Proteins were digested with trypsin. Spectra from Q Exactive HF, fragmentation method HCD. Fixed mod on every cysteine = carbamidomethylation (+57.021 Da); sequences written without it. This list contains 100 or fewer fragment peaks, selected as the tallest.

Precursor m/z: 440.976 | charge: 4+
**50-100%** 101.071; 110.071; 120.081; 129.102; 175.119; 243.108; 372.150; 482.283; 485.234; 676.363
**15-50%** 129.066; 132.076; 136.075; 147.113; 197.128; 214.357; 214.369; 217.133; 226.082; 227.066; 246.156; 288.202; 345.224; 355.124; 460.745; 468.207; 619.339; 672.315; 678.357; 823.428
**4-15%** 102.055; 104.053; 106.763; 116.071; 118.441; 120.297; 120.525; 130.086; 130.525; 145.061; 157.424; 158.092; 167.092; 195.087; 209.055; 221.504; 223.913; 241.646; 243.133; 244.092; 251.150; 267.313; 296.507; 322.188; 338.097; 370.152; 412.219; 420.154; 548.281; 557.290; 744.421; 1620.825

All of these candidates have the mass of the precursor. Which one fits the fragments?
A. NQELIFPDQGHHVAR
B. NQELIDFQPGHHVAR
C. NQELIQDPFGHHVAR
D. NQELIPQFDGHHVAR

Final answer: C, NQELIQDPFGHHVAR. Series b and y, matched ions: 10 for A, 10 for B, 13 for C and 11 for D.

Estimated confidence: 0.99
Peaks accounted for:
imm. Q 101.071
imm. E 102.055
imm. H 110.071
imm. F 120.081
y1-NH3 158.092
internal-GH-CO 167.092
y1 175.119
internal-GH 195.087
b2-NH3 226.082
y4++ 241.646
b2 243.108
internal-EL 243.133
internal-QD 244.092
y2 246.156
y3 345.224
b3-NH3 355.124
b3 372.150
y7++ 412.219
y8++ 460.745
b4-NH3 468.207
y4 482.283
b4 485.234
y5 619.339
y6 676.363
y7 823.428